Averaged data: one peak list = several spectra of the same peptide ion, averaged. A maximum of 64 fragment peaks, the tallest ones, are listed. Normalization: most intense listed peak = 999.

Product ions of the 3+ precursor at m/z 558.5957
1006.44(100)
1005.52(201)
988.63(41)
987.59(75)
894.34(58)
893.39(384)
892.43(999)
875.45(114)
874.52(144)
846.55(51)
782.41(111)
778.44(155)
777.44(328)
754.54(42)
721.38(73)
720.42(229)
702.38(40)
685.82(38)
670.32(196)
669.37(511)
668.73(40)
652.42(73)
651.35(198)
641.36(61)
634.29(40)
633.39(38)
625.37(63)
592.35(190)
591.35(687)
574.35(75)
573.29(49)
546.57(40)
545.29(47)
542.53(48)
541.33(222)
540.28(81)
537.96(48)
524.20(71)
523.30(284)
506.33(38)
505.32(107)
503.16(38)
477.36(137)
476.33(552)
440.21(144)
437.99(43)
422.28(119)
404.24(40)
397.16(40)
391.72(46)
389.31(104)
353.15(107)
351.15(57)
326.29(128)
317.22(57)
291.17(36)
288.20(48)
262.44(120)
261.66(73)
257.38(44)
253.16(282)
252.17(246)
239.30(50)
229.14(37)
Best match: HNTSTQLN(+0.98)GEN(+0.98)STLR (near certain)
Mods: deamidation on N8 and deamidation on N11
Theoretical neutral mass: 1672.7653 Da
Intensity explained: 74%
Cleavages seen: 12 of 14
Source protein: Iron-sulfur cluster assembly protein SufD (sufD, P77689)
Residues: 255-269
Taxon: Escherichia coli
Annotated peaks: b2+ at 252.17, y2+ at 288.20, b3+ at 353.15, y3+ at 389.31, b7++ at 391.72, b4-H2O+ at 422.28, b4+ at 440.21, y4+ at 476.33, y4+ 13C at 477.36, b5-H2O+ at 523.30, b5+ at 541.33, y5-NH3+ at 574.35, y5+ at 591.35, y5+ 13C at 592.35, a6+ at 641.36, b6-H2O+ at 651.35, b6-H2O+ 13C at 652.42, b6+ at 669.37, b6+ 13C at 670.32, y6-H2O+ at 702.38, y6+ at 720.42, y6+ 13C at 721.38, y7+ at 777.44, y7+ 13C at 778.44, b7+ at 782.41, y8+ at 892.43, y8+ 13C at 893.39, y9+ at 1005.52, y9+ 13C at 1006.44

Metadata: The biological material was derived from Escherichia coli. Fragmentation type: HCD. Expect fragment mass errors of up to 0.5 m/z.